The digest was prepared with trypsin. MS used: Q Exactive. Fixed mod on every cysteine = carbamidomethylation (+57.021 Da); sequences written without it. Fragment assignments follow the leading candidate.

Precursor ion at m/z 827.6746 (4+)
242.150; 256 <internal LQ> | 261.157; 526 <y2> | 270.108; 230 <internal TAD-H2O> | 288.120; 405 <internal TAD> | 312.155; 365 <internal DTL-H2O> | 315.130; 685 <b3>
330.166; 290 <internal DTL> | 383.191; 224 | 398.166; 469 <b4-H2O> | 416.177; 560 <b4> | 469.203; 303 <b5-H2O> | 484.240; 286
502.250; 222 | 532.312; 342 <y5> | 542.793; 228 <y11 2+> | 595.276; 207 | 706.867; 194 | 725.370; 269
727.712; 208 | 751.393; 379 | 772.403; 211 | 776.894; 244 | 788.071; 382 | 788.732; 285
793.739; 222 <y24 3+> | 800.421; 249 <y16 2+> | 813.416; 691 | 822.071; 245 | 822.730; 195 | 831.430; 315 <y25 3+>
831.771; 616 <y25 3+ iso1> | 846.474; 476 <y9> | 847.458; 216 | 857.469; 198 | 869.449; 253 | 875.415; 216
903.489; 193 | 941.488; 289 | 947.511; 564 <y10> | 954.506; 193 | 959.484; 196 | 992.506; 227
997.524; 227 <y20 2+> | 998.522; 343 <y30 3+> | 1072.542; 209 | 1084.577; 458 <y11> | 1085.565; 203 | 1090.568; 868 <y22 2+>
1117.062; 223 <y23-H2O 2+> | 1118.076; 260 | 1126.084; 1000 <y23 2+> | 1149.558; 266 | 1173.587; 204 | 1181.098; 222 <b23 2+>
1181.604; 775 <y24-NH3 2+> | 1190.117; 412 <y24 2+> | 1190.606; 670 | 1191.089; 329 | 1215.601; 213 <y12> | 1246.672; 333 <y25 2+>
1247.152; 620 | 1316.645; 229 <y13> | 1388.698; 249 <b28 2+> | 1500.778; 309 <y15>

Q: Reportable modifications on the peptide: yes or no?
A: No, none.

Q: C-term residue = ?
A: K (lysine).

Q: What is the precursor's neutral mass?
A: From (m/z − 1.00728) × 4 we get 3306.669 Da.

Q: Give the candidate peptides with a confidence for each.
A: DAQTADTLLQAGESGHLVLATMHTGSAVSALNK
Match probability: 99%

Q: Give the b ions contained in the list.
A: b3, b4, b23 and b28.

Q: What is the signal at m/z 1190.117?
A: The annotation at m/z 1190.117 is y24 2+, which stands for the last 24 residues (QAGESGHLVLATMHTGSAVSALNK), charge 2+.